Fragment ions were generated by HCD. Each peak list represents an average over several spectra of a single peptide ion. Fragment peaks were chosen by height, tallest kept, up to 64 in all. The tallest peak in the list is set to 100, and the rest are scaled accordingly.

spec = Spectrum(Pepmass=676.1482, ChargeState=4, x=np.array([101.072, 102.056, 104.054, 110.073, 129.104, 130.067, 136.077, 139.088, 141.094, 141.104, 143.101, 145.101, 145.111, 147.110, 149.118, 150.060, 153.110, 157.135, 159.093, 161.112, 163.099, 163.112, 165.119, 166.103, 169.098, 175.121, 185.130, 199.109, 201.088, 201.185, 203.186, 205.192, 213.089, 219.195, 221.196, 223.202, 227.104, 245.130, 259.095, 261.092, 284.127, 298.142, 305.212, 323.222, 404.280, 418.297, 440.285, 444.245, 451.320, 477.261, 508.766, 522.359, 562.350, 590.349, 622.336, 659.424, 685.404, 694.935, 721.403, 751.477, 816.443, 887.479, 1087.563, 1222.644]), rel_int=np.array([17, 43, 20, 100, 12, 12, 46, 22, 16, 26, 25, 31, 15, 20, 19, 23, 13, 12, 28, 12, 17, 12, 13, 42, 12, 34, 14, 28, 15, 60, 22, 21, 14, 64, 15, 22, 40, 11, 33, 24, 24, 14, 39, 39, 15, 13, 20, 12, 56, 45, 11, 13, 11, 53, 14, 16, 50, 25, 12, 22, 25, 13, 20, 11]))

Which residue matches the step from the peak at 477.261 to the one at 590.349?
The match is leucine or isoleucine (L/I): gap 113.088, residue mass 113.084.

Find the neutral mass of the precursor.
By the relation M = (m/z − 1.00728) × 4, M is 2700.564 Da.

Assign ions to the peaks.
[(175.121, "y1"), (685.404, "y7"), (659.424, "y10++"), (694.935, "y11++"), (751.477, "y12++"), (477.261, "b2"), (590.349, "b3"), (816.443, "b5"), (887.479, "b6"), (1087.563, "b8"), (245.130, "y2-NH3"), (562.350, "a3"), (298.142, "int(PEA)"), (102.056, "E immonium"), (305.212, "whole tag")]

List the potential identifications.
1. (itraq8)-GDIPEAEAILASIK(itraq8)PAGVVSR [very high]